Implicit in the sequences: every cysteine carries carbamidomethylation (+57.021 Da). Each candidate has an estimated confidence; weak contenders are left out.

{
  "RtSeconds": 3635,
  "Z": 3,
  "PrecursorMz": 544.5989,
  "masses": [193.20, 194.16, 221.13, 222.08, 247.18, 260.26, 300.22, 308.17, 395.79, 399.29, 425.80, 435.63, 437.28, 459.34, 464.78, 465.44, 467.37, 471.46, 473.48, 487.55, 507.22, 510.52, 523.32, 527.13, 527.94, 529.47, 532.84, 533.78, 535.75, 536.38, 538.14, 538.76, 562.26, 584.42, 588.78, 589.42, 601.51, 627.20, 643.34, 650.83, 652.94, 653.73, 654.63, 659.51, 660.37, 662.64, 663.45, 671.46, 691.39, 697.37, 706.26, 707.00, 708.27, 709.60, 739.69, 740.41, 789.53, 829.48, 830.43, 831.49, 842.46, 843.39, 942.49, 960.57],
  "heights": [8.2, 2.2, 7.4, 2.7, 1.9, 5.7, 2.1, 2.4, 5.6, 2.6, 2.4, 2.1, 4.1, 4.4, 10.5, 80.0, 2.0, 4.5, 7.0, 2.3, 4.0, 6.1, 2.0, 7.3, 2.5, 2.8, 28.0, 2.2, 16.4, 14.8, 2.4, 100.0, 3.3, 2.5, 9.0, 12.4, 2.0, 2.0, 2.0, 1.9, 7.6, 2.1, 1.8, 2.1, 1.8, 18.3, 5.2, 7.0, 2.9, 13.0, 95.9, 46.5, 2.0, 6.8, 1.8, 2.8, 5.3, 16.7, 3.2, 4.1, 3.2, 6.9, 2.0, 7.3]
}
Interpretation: LTIHDFDVEYHSR
Probability correct: 98%
Other candidates: none
Elemental formula: C73H106N20O23
Monoisotopic mass: 1630.7740 Da
Precursor error: +0.6 ppm
Cleavages seen: 6 of 12
Taxon: Homo sapiens
Measured neutral mass: 1630.775 Da
Termini: one end was not made by the enzyme
Order not shown by the fragments: L1-I3, D5-D7, H11-R13
Fragment assignments: 300.22 [a3+], 395.79 [y6++], 399.29 [y3+], 465.44 [b4+], 471.46 [b8++], 535.75 [b9++], 538.76 [precursor-H2O+++], 584.42 [y9++], 652.94 [y10++], 691.39 [y5+], 842.46 [b7+]

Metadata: Organism(s): Homo sapiens. Recorded for this sample: method: Orbitrap Fusion Lumos, trypsin digest, CID. Digestion: trypsin. Acquired with CID fragmentation. The fragment scans are low resolution (about ±0.5 m/z).